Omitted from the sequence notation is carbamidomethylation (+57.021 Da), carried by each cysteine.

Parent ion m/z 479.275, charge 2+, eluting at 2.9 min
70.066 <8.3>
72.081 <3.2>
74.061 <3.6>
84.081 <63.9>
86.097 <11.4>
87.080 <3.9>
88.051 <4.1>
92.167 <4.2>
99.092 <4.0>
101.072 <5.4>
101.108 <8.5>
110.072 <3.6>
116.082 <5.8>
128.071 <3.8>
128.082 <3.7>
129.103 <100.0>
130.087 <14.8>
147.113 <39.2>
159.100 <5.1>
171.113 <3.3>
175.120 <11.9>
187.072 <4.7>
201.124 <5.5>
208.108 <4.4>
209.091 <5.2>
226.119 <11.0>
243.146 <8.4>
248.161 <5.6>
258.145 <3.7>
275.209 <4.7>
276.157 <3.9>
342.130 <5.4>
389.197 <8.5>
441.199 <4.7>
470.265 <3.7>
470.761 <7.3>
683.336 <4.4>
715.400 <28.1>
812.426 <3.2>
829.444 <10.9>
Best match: KNPDEVKK (99%)
Modified residues: none
Molecular formula: C41H72N12O14
Calculated mass: 956.5291 Da
Explained intensity: 73%
Bond coverage: 4 of 7
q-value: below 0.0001
Protein match: Parvalbumin alpha (Pvalb, P32848)
Protein positions: 39-46
Organism: Mus musculus
Residues the ladder does not order: P3-V6
Annotated peaks:
70.066 <8.3> "imm(P)"
72.081 <3.2> "imm(V)"
74.061 <3.6> "?"
84.081 <63.9> "imm(K-17)"
86.097 <11.4> "?"
87.080 <3.9> "?"
88.051 <4.1> "?"
92.167 <4.2> "?"
99.092 <4.0> "?"
101.072 <5.4> "?"
101.108 <8.5> "a1"
110.072 <3.6> "?"
116.082 <5.8> "?"
128.071 <3.8> "?"
128.082 <3.7> "?"
129.103 <100.0> "y1-18"
130.087 <14.8> "y1-17"
147.113 <39.2> "y1"
159.100 <5.1> "?"
171.113 <3.3> "?"
175.120 <11.9> "?"
187.072 <4.7> "?"
201.124 <5.5> "?"
208.108 <4.4> "?"
209.091 <5.2> "?"
226.119 <11.0> "b2-17"
243.146 <8.4> "b2"
248.161 <5.6> "?"
258.145 <3.7> "?"
275.209 <4.7> "y2"
276.157 <3.9> "?"
342.130 <5.4> "PDE internal"
389.197 <8.5> "?"
441.199 <4.7> "PDEV internal"
470.265 <3.7> "precursor-18^2+"
470.761 <7.3> "precursor-17^2+"
683.336 <4.4> "b6"
715.400 <28.1> "y6"
812.426 <3.2> "?"
829.444 <10.9> "y7"

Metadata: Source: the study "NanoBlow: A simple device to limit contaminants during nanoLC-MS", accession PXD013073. Taxon: Mus musculus. The sample: material: brain tryptic digest; dose: 100 ng peptide injected. The enzyme used for digestion was trypsin. Mass spectrometer Q Exactive, fragmentation HCD.